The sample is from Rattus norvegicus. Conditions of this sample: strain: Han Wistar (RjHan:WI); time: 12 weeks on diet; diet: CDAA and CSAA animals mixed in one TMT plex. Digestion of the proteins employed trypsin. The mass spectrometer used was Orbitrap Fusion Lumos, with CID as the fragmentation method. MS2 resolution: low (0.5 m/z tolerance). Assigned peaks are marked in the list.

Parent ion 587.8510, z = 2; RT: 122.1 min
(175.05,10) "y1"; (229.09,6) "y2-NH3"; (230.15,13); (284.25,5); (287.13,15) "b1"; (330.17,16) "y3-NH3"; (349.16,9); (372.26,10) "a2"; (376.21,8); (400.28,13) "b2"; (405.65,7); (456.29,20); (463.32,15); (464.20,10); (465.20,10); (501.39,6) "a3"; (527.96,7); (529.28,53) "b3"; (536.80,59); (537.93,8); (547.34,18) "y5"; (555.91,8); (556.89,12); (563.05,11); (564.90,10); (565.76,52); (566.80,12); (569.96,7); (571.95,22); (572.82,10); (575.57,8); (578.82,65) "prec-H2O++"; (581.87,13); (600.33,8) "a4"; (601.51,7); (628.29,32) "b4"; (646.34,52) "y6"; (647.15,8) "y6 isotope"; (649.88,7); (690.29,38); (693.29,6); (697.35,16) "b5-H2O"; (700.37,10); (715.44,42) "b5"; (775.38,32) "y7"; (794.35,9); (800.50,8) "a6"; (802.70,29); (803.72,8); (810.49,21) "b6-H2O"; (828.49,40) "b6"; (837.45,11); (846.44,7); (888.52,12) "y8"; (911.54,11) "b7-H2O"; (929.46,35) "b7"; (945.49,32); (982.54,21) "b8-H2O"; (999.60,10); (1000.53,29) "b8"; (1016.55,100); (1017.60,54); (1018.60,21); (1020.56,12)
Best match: [+229.1629]-GLEVSITAR [very high]
Cleavages seen: 8 of 8; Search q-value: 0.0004; Protein's organism: Rattus norvegicus